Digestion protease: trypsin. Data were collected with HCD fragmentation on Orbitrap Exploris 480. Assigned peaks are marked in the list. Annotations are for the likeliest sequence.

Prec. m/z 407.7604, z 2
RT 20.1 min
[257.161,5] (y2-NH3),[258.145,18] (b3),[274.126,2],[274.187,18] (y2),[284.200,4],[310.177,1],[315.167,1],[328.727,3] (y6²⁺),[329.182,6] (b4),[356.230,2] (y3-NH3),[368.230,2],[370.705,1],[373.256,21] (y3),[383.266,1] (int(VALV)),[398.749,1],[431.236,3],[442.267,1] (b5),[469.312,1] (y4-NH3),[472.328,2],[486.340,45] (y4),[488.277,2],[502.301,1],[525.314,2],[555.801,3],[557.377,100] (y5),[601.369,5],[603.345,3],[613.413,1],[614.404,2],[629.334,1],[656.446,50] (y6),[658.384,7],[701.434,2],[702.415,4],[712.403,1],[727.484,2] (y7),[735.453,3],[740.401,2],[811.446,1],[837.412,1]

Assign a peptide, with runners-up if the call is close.
SAVALVVR
ID confidence: firm
Other possibilities: none
Looks chimeric with: LGIEAHTLDVR, charge 3, m/z 408.56; its peaks: y4 502.30, y5 603.35, y6 740.40, y7 811.45